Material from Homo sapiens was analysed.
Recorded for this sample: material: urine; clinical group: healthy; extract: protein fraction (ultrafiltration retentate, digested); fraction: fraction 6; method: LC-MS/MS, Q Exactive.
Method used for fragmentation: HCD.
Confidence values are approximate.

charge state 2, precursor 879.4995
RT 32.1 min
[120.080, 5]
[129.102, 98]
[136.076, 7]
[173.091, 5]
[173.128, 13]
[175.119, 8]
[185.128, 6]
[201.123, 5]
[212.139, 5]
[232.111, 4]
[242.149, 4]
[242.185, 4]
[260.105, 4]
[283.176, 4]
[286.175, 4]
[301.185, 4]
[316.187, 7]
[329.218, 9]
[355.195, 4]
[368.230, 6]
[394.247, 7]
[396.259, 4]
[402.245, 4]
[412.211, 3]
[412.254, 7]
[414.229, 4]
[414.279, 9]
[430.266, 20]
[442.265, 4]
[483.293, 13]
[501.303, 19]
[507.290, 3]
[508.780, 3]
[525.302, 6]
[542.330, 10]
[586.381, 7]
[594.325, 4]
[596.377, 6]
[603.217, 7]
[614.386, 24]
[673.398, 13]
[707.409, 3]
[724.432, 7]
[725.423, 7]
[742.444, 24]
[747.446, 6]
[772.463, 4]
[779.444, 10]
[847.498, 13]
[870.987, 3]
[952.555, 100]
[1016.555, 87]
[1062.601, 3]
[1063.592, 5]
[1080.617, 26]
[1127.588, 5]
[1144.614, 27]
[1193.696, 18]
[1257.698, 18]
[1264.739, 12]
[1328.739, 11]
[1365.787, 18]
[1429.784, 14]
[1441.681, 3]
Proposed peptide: SLKTALQPM(+15.99)VSALNIR
Conf.: high
Alternative assignments: none in contention
Modified residues: oxidation on M9; Precursor mass error: -1.4 ppm; Share of listed intensity explained: 73%; Protein: Uromodulin (UMOD, P07911); Residues: 434-449
Peak annotations: int TA (173.09) | a2+ (173.13) | y1+ (175.12) | int AL (185.13) | b2+ (201.12) | int LQ (242.15) | int LK (242.19) | int KTA-H2O (283.18) | int TAL (286.18) | int KTA (301.19) | b3+ (329.22) | y3+ (402.25) | b4-H2O+ (412.25) | b4+ (430.27) | b5-H2O+ (483.29) | b5+ (501.30) | y9++ (508.78) | b6-H2O+ (596.38) | b6+ (614.39) | y6+ (673.40) | b7-H2O+ (724.43) | b7-NH3+ (725.42) | b7+ (742.44) | y14-CH4SO++ (747.45) | y7+ (772.46) | y14++ (779.44) | p-CH4SO++ (847.50) | p-NH3++ (870.99) | y9-CH4SO+ (952.56) | y9+ (1016.56) | y10-CH4SO+ (1080.62) | y10-NH3+ (1127.59) | y10+ (1144.61) | y11-CH4SO+ (1193.70) | y11+ (1257.70) | y12-CH4SO+ (1264.74) | y12+ (1328.74) | y13-CH4SO+ (1365.79) | y13+ (1429.78)